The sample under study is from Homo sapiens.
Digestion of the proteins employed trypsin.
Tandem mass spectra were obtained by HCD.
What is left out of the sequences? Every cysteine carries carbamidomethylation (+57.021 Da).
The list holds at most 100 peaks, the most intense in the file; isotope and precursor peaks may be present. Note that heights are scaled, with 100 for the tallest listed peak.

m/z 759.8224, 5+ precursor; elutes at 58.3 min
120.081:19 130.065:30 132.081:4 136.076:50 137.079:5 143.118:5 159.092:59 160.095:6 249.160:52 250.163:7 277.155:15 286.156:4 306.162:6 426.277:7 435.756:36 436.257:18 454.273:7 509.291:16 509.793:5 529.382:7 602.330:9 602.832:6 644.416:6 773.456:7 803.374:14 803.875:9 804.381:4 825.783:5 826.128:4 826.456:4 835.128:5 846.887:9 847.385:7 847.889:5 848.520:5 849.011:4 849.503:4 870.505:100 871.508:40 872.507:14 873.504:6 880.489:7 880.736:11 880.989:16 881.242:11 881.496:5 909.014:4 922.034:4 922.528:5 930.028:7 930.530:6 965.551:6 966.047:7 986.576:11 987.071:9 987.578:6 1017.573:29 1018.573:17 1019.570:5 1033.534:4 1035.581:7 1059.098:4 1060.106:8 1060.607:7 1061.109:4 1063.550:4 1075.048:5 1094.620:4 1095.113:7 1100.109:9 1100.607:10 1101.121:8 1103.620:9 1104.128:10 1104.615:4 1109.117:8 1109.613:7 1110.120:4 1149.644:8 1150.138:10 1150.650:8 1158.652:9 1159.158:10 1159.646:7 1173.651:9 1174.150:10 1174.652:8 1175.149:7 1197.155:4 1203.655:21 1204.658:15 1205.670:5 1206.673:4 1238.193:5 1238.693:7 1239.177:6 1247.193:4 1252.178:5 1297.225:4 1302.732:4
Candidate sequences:
* YLGSWATGKVKGRVIEILFSWTVWFPEDIKIR: fairly confident, 90%
PTMs: none
Formula: C183H276N44O44
Backbone bonds with an ion: 12 of 31
Source protein: ADP-ribosylation factor-binding protein GGA2 (GGA2, Q9UJY4)
Residues: 118-149
Peak labels:
ion	m/z
y7	870.505
W immonium	159.092
a2	249.160
Y immonium	136.076
y7 isotope	871.508
y7 2+	435.756
y8	1017.573
y9	1203.655
F immonium	120.081
y7 2+ isotope	436.257
y8 isotope	1018.573
y8 2+	509.291
y9 isotope	1204.658
b2	277.155
y7 2nd isotope	872.507
b18 2+	986.576
b20 2+ isotope	1104.128
b20 2+	1103.620
y9 2+	602.330
y30 3+	1173.651
b18 2+ isotope	987.071
b19 2+	1060.106
y4	529.382
a2 isotope	250.163
b20-NH3 2+	1095.113
y6	773.456
b19 2+ isotope	1060.607
b17 2+	930.028
W immonium isotope	160.095
b17 2+ isotope	930.530
y9 2+ isotope	602.832
b18 2+ 2nd isotope	987.578
y7 3rd isotope	873.504
y9 2nd isotope	1205.670
y8 2nd isotope	1019.570
y8 2+ isotope	509.793
Y immonium isotope	137.079
y10	1302.732
b10	1063.550
b19 2+ 2nd isotope	1061.109
int VW	286.156
b22 2+	1247.193
y9 3rd isotope	1206.673
b20-H2O 2+	1094.620